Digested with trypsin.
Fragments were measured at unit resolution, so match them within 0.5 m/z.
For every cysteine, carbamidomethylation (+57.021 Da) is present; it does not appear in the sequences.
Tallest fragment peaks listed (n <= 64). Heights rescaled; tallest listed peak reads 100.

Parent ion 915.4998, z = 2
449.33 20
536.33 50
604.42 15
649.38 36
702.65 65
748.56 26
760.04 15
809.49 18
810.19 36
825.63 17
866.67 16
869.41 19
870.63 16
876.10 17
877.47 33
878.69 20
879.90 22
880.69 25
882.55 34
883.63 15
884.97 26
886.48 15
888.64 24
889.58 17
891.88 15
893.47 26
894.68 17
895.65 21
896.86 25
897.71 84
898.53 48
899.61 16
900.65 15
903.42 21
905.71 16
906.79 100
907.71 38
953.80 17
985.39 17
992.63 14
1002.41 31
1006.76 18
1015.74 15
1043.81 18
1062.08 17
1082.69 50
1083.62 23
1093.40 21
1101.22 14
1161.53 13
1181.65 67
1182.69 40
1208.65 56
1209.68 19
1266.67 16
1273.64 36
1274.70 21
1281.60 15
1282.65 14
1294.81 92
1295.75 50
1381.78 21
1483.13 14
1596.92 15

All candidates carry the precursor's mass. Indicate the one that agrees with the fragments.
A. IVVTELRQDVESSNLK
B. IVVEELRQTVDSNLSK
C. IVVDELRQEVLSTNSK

C; IVVDELRQEVLSTNSK. Per candidate, the matched b and y ions number 4 for A, 4 for B and 18 for C.

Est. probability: 99%
Assignments: {"449.33": "y4", "536.33": "y5 +S", "649.38": "y6 +L", "748.56": "y7 +V", "877.47": "y8 +E", "1161.53": "y10 +RQ", "702.65": "y12++ +EL", "760.04": "y13++ +D", "809.49": "y14++ +V", "825.63": "b7", "1082.69": "b9 +QE", "1181.65": "b10 +V", "1294.81": "b11 +L", "1381.78": "b12 +S", "1596.92": "b14 +TN", "906.79": "precursor-H2O++", "1083.62": "b9 M+1", "1182.69": "b10 M+1", "1295.75": "b11 M+1"}